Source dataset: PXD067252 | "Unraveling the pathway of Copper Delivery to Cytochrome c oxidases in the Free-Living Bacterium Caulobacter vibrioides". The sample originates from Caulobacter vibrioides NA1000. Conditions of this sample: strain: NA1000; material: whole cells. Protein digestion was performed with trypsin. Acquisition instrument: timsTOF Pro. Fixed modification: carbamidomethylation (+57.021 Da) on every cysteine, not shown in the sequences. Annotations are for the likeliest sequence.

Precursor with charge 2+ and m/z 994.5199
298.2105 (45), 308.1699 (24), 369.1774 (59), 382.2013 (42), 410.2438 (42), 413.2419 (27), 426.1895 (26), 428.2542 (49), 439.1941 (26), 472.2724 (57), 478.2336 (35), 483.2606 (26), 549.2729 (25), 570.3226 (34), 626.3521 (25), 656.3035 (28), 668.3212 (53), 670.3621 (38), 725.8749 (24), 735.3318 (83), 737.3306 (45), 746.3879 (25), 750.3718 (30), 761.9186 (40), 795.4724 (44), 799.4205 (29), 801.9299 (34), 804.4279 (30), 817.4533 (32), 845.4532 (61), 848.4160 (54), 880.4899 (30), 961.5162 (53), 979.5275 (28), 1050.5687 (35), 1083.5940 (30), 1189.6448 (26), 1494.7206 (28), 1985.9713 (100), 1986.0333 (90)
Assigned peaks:
369.1774,b4-H2O
413.2419,int(LGLE)
478.2336,y4
549.2729,y5
735.3318,y7
799.4205,b8
848.4160,y8
880.4899,b9-H2O
961.5162,y9
What it could be:
1. GLESLGLEVEILGEAEMAK (confidence 90%)
Modifications: none
Formula: C86H146N20O31S
Monoisotopic mass: 1987.0184 Da
Precursor mass error: +3.5 ppm
Intensity explained: 25%
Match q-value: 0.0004
Protein: Probable cytosol aminopeptidase (pepA, Q9A7M9)
Taxon: Caulobacter vibrioides
Measured neutral mass: 1987.025 Da